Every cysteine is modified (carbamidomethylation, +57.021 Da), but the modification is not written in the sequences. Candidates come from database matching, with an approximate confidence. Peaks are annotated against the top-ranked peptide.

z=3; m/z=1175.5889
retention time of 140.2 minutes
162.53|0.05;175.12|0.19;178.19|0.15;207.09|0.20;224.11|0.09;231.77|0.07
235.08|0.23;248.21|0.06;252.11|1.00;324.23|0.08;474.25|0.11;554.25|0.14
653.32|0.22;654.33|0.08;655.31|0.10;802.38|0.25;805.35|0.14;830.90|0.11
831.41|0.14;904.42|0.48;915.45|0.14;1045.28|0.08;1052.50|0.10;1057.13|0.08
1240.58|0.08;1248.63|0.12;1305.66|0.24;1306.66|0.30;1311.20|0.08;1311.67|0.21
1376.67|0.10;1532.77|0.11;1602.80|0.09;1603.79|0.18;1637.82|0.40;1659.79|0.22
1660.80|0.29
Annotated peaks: 175.12: y1; 554.25: y4; 655.31: y5; 802.38: y6; 915.45: y7; 1052.50: y8; 1248.63: y10; 1305.66: y11; 653.32: y11^2; 1376.67: y12; 1602.80: y14; 1659.79: y15; 1311.20: y23^2; 252.11: b2; 805.35: b9; 904.42: b10; 235.08: b2-NH3; 224.11: a2; 324.23: int. PLL; 1306.66: y11 isotope; 1603.79: y14 isotope; 1660.80: y15 isotope
Top hit: HNPGGPSSAVPLLLSYFQGPEAGPVHLFTTYDR (highly likely)
Formula: C162H238N42O47
Calculated mass: 3523.7525 Da
Precursor mass error: -2.1 ppm
Bonds covered: 14 of 32
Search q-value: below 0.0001
From protein: Retinol-binding protein 3 (RBP3, P10745)
Residues: 480-512
Protein's organism: Homo sapiens
Measured neutral mass: 3523.745 Da

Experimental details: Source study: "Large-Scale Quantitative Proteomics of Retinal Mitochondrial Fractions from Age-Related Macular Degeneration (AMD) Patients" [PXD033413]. The specimen is from Homo sapiens. Sample details: material: retinal pigment epithelium, organelle-enriched fraction; clinical group: no AMD (Minnesota Grading System stage 1). The enzyme used for digestion was trypsin. Mass spectrometer used: Orbitrap Fusion Lumos.